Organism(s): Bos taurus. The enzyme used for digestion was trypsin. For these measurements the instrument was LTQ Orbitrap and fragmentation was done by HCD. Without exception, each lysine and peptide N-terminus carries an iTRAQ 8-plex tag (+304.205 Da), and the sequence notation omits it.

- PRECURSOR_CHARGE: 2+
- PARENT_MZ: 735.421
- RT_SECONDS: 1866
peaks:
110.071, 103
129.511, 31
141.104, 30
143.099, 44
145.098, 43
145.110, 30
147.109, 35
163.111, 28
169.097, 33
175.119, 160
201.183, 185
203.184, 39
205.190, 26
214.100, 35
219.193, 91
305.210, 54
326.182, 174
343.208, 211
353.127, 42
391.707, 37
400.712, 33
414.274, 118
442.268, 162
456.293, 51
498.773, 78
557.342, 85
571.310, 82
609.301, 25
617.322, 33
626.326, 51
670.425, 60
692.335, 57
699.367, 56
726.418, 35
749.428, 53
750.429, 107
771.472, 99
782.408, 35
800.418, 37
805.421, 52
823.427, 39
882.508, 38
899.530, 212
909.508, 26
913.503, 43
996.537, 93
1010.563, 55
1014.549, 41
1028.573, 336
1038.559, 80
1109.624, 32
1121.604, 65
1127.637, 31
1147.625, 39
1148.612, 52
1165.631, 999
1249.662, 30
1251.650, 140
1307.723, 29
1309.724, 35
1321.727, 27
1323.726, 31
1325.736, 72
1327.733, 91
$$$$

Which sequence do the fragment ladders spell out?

The precursor sits at m/z 735.421 with charge 2+, so the neutral mass is 1468.827 Da.

y ladder as read from the C-terminus, with water plus a proton (19.018) as the base:
y1 175.119: +156.101 = R
y3 343.208: +168.089 = a gap that may be A + P (this step gives no order)
y4 456.293: +113.085 = L/I
y5 557.342: +101.049 = T
y6 670.425: +113.083 = L/I
y7 771.472: +101.047 = T
y8 899.530: +128.058 = Q
y9 1028.573: +129.043 = a mass that would fit E
Last y ion to whole peptide (MH+): 441.26 = H with the terminal +304.21

Series: b; read from: N-terminus; start: a proton (1.007):
b1 442.268: +441.261 = H with the terminal +304.21
b2 571.310: +129.042 = a mass that would fit E
b3 699.367: +128.057 = Q
b4 800.418: +101.051 = T
b5 913.503: +113.085 = L/I
b6 1014.549: +101.046 = T
b7 1127.637: +113.088 = L/I
Last b -> MH+ - H2O (whole peptide): 324.19 = a gap, left open

Sequence with mass gaps: H<gap 129.042>QTLTL<gap 168.089>R. I and L are not distinguished.

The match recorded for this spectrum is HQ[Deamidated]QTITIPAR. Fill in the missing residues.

Q[Deamidated] accounts for the 129.042 gap (calc. 129.043).
PA accounts for the 168.089 gap (calc. 168.090).
The peptide's calculated mass is 1468.830 Da.

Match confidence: secure, 99%
Interpreted peaks: 175.119: y1+; 343.208: y3+; 456.293: y4+; 557.342: y5+; 670.425: y6+; 771.472: y7+; 899.530: y8+; 1028.573: y9+; 442.268: b1+; 571.310: b2+; 699.367: b3+; 800.418: b4+; 913.503: b5+; 1014.549: b6+; 1127.637: b7+; 326.182: y3-NH3+; 882.508: y8-NH3+; 1010.563: y9-H2O+; 782.408: b4-H2O+; 996.537: b6-H2O+; 498.773: b6-H2O++; 1109.624: b7-H2O+; 414.274: a1+; 726.418: precursor-H2O++; 141.104: PA-CO internal; 169.097: PA internal; 110.071: immonium H; 305.210: intact tag